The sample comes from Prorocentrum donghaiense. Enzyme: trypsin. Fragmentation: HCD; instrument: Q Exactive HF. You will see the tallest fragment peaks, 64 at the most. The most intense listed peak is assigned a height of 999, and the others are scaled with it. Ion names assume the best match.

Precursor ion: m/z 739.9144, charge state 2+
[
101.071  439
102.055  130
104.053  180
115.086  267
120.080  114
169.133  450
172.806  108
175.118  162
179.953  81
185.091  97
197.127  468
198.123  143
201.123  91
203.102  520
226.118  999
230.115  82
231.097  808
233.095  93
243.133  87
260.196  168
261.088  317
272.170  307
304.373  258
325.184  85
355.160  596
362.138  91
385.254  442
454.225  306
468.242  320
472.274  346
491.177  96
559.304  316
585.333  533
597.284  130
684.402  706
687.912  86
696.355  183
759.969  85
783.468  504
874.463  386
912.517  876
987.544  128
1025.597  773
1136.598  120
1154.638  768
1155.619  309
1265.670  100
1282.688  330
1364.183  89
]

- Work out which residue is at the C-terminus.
  Arginine [R].

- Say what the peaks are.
  y1 +R 175.118 | y2 +P 272.170 | y3 +L 385.254 | y5 +AE 585.333 | y6 +V 684.402 | y7 +V 783.468 | y8 +E 912.517 | y9 +L 1025.597 | y10 +E 1154.638 | y11 +Q 1282.688 | b2 +VP 197.127 | b3 +Q 325.184 | b4 +E 454.225 | b6 +LE 696.355 | y11-NH3 1265.670 | a2 169.133 | internal PQ-CO 198.123 | internal PQ 226.118 | internal EL 243.133 | internal PQE 355.160 | internal PQEL 468.242 | internal PQELE 597.284 | imm(Q) 101.071 | imm(E) 102.055

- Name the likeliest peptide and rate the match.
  {"VPQELEVVAELPR": "99%"}

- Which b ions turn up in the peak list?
  b2, b3, b4 and b6.

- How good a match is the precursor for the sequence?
  The theoretical value, m/z 739.9143, yields a relative error of +0.1 ppm.

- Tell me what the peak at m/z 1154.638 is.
  For m/z 1154.638, the assignment is y10: the last 10 residues (ELEVVAELPR), charge 1+.

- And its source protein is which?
  Uncharacterized protein (PCOR1329_LOCUS7362, A0ABN9Q6I6, Prorocentrum cordatum), residues 228 to 240.